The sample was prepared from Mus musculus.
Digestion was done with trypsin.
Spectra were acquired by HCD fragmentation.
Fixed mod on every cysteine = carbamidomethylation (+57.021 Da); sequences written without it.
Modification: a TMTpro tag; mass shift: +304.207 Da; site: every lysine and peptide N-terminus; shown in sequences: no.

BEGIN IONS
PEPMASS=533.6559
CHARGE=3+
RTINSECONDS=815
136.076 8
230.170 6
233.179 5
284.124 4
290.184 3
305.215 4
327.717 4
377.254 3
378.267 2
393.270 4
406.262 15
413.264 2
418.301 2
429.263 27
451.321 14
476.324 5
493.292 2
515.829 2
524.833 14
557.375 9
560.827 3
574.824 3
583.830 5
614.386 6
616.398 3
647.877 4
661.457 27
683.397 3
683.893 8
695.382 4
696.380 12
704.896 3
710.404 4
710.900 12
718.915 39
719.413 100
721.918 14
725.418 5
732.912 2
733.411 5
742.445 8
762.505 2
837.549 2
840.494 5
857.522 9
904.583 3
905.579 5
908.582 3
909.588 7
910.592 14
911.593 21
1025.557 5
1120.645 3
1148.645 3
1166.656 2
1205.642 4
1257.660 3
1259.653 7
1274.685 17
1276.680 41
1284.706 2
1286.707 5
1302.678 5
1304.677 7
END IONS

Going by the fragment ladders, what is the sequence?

With a charge of 3+, the precursor at m/z 533.6559 amounts to 1597.946 Da as a neutral molecule.

Starting from water plus a proton (19.018), the y series reads from the C-terminus:
y1 451.321: +432.303 = K(+304.21)
y2 614.386: +163.065 = Y
y3 742.445: +128.059 = Q
y(n) 1025.557: +283.112 = a gap, left open
The last y ion falls 573.40 short of MH+, which corresponds to possibly L/I + R, after taking off the terminal +304.21

Stepping through the b ions from the N-terminus, beginning from a proton (1.007):
b1 418.301: +417.294 = L/I with the terminal +304.21
b(n) 857.522: +439.221 = a gap, left open
b(n) 1148.645: +291.123 = possibly Q + Y
End of the b ladder to MH+ - H2O: 432.30 = K(+304.21)

Joining the ladders at b 418.301 and y 1025.557: 156.10 = R

Together the steps give LR<gap 283.112>QYK, with each open stretch written as its mass. Leu and Ile weigh the same, so both are written L.

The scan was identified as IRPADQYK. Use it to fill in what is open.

PAD weighs 283.117, for the gap of 283.112.
Its calculated mass is 1597.944 Da, and the precursor gives 1597.946.

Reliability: near certain, 98%
Interpreted peaks: 429.263 (b5^2+) | 451.321 (y1) | 857.522 (b5) | 557.375 (b2-17) | 742.445 (y3) | 136.076 (Y immonium) | 614.386 (y2) | 725.418 (y3-17) | 1025.557 (y6) | 840.494 (b5-17) | 327.717 (b3-17^2+) | 305.215 (cleaved tag) | 574.824 (b7^2+) | 1120.645 (a7) | 1148.645 (b7) | 493.292 (b6^2+) | 418.301 (b1)